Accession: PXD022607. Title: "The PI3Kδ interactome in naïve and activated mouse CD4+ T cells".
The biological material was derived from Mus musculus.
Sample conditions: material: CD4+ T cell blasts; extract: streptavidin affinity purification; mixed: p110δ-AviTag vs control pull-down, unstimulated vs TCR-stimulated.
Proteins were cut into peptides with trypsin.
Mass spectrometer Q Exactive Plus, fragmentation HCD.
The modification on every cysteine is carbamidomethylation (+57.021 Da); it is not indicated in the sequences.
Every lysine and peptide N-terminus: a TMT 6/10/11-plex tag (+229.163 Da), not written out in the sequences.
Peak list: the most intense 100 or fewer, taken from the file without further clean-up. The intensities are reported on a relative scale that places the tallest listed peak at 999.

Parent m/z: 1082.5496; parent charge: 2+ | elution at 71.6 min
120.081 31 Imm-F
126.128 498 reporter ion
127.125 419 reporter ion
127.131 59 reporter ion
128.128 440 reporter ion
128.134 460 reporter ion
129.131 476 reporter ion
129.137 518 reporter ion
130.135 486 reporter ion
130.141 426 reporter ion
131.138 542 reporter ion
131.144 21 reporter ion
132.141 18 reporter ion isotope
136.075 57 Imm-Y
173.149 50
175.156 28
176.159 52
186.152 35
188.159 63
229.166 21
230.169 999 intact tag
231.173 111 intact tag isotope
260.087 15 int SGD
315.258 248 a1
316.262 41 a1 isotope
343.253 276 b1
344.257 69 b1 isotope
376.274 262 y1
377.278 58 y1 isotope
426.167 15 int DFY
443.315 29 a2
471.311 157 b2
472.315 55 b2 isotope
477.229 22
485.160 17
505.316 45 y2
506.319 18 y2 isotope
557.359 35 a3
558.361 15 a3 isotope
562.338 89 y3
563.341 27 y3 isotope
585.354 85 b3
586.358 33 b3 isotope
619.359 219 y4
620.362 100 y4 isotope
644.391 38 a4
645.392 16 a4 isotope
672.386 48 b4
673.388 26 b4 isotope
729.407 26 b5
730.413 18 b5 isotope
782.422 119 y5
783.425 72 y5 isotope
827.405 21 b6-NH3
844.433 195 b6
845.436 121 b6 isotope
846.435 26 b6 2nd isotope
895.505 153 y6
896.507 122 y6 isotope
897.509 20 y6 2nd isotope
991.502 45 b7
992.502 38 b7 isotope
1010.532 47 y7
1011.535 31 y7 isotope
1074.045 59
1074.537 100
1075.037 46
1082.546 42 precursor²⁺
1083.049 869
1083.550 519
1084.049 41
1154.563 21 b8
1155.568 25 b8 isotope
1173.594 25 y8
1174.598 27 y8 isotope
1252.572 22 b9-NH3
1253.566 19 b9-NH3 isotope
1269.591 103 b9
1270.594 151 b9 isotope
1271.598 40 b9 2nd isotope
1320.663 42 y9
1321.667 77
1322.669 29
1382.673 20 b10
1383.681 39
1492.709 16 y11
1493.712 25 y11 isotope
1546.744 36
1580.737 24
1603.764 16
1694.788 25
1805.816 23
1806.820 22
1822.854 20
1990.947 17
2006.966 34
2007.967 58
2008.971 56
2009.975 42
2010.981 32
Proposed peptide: IQNSGDFYDLYGGEK
Estimated confidence: confident, 99%
Mods: only the fixed ones
Calculated monoisotopic mass: 2163.0890 Da
Error: -2.0 ppm
Bonds covered: 14 of 14
From protein: Tyrosine-protein phosphatase non-receptor type 6 (Ptpn6, P29351)
Measured neutral mass: 2163.085 Da